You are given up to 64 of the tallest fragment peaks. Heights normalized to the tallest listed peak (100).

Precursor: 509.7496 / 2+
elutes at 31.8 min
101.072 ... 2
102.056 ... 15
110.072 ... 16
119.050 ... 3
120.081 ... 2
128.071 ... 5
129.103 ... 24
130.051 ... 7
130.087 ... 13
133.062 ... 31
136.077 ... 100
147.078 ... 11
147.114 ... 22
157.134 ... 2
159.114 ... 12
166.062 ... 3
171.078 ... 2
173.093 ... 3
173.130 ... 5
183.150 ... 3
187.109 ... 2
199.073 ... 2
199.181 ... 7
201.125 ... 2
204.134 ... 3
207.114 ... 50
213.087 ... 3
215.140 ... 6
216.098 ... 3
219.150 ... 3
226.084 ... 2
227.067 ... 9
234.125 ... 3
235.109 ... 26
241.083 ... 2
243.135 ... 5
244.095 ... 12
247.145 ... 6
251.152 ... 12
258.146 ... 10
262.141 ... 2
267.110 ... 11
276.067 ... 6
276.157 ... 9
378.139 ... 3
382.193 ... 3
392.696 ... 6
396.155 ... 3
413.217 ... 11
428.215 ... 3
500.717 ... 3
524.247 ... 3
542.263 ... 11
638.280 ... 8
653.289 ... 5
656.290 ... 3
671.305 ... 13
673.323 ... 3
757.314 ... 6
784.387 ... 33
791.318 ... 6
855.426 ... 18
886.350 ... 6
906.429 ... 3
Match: YALEEHEK 0.99
Modifications: none
Monoisotopic mass: 1017.4767 Da
Error: +7.8 ppm
Backbone bonds with an ion: 7 of 7
Source protein: Protein unc-13 homolog B (UNC13B, O14795)
Residues: 1017-1024
Order not fixed by the main ion series: none
Ions assigned: 102.056 = imm(E); 110.072 = imm(H); 129.103 = y1-H2O; 130.087 = y1-NH3; 136.077 = imm(Y); 147.114 = y1; 207.114 = a2; 215.140 = internal LE-CO; 235.109 = b2; 243.135 = internal LE; 258.146 = y2-H2O; 267.110 = internal EH; 276.157 = y2; 392.696 = y6(2+); 396.155 = internal EEH; 413.217 = y3; 428.215 = y7(2+); 524.247 = y4-H2O; 542.263 = y4; 653.289 = y5-H2O; 671.305 = y5; 784.387 = y6; 855.426 = y7

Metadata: Sample origin: Homo sapiens. Recorded for this sample: material: colorectal tissue, microdissected cells (FFPE); clinical group: adenoma. The protease here was trypsin. Fragmented using HCD.